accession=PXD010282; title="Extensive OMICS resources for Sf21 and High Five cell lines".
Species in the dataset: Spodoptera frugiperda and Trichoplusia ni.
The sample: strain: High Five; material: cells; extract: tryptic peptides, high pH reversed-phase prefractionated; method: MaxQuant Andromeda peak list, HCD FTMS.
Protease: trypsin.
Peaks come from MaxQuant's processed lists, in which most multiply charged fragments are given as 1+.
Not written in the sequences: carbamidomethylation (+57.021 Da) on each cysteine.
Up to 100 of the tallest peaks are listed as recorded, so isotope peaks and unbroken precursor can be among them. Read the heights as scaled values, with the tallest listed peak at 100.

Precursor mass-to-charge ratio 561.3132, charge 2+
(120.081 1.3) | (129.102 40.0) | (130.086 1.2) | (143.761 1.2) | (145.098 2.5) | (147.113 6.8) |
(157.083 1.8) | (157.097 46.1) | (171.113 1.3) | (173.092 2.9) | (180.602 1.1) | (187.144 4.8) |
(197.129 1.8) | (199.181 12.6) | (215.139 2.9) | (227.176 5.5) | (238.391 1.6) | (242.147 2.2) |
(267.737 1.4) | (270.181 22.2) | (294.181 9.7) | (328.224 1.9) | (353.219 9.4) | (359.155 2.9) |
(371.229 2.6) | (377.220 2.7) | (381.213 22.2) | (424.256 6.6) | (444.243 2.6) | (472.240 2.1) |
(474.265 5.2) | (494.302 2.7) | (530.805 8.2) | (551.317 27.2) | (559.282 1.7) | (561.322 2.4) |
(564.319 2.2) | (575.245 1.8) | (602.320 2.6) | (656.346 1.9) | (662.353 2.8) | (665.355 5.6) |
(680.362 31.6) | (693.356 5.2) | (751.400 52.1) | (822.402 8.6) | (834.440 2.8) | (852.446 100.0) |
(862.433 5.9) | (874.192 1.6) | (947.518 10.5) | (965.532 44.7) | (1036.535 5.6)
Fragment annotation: 852.446 -> y(8) | 751.400 -> y(7) | 157.097 -> b(1) | 965.532 -> y(9) | 129.102 -> a(1) | 680.362 -> y(6) | 551.317 -> y(5) | 270.181 -> b(2) | 381.213 -> y(3) | 947.518 -> y(9)-H2O | 294.181 -> y(2) | 353.219 -> b(3)-H2O | 147.113 -> y(1) | 424.256 -> b(4)-H2O | 474.265 -> y(9)-H2O++ | 187.144 -> int(LT-CO) | 215.139 -> int(LT) | 359.155 -> int(TAEG) | 173.092 -> int(TA) | 662.353 -> y(6)-H2O | 834.440 -> y(8)-H2O | 494.302 -> y(4) | 371.229 -> b(3) | 145.098 -> int(TA-CO) | 197.129 -> int(LT-H2O) | 171.113 -> int(GI) | 120.081 -> Imm-F | 130.086 -> y(1)-NH3
Call: [Carbamyl]-LLTAEGISFK
ID confidence: highly likely
Molecular formula: C51H84N12O16
Theoretical neutral mass: 1120.6128 Da
Backbone bonds with an ion: 9 of 9
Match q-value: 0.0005
Source protein: glutamate synthase (NADH) (LOC113502498, A0A7E5WIC2)
Taxon: Trichoplusia ni